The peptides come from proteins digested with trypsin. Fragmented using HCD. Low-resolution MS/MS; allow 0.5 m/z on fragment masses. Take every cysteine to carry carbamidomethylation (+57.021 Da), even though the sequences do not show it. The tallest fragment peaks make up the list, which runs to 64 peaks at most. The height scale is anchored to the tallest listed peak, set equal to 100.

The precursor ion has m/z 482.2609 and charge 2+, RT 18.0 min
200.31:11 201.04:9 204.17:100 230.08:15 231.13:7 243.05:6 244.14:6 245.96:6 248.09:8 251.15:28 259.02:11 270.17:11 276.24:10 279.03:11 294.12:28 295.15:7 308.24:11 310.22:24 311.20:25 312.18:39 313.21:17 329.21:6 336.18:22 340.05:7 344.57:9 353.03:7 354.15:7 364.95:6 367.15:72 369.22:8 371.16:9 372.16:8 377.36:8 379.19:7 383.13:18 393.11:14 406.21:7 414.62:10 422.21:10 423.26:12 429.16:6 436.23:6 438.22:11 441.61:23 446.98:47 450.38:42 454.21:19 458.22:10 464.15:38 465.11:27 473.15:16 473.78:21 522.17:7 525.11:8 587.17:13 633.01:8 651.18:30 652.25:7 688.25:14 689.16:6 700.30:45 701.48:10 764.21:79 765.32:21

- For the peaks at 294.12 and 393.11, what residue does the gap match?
  The match is valine (V): gap 98.99, residue mass 99.07.

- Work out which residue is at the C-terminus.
  K, lysine.

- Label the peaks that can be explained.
  294.12	y2
393.11	y3
522.17	y4
651.18	y5
764.21	y6
446.98	y7^2
473.15	prec-H2O^2
765.32	y6+i

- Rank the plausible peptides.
  AKLEEVM[Oxidation]K
How sure: 90%

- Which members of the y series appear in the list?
  y2, y3, y4, y5, y6 and y7.

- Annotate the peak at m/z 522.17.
  You are looking at y4 at m/z 522.17, which corresponds to the last 4 residues (EVMK), charge 1+.

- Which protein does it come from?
  Pyrimidine-nucleoside phosphorylase (pdp, P39142), residues 294 to 301.

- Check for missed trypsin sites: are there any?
  The enzyme failed to cut after K2, giving a count of 1.